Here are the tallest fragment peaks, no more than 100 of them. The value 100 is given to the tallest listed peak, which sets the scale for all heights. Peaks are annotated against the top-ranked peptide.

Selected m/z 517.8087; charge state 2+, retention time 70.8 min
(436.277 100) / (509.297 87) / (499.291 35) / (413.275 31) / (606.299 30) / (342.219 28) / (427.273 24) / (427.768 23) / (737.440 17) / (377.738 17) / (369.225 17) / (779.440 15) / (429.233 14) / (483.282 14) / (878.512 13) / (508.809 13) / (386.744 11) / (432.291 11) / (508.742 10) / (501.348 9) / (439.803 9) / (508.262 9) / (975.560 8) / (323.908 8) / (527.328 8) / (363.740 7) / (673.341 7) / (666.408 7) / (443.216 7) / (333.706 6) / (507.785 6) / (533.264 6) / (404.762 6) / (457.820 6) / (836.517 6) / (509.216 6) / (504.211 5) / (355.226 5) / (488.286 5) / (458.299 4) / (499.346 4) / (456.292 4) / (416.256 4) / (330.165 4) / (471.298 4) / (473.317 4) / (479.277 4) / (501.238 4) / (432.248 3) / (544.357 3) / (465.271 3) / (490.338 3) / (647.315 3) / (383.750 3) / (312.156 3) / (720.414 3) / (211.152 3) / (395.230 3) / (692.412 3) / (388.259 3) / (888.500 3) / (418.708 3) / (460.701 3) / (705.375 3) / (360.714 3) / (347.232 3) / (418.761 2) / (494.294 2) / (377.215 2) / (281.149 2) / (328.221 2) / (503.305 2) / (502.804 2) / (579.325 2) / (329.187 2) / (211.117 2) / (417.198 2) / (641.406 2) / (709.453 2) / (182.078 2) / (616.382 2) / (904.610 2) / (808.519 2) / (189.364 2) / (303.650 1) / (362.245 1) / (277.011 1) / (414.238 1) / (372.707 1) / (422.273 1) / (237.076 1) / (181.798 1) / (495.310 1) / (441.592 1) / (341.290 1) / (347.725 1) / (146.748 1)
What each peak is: 509.297 (precursor-NH3++) | 342.219 (b6++) | 427.273 (b8++) | 737.440 (b7-NH3) | 377.738 (b7++) | 369.225 (b7-NH3++) | 779.440 (y7) | 878.512 (y8) | 508.809 (precursor-H2O++) | 527.328 (b5) | 666.408 (b6-NH3) | 333.706 (b6-NH3++) | 836.517 (b8-NH3) | 456.292 (b4) | 692.412 (y6) | 418.761 (b8-NH3++) | 281.149 (y2) | 579.325 (y5) | 182.078 (y1)
Sequences that fit:
1) RVSLARAVY - 0.99
Modifications: none; Formula: C46H79N15O12; Calculated monoisotopic mass: 1033.6033 Da; Intensity explained: 35%; Measured neutral mass: 1033.603 Da; Order taken from the database: none

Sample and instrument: The sample was sourced from Homo sapiens. Sample details: material: peripheral blood mononuclear cells; clinical group: acute myeloid leukemia; extract: HLA-bound peptides (immunoprecipitation). The analysis was done without digesting the sample with a protease. The peptide ions were fragmented by CID.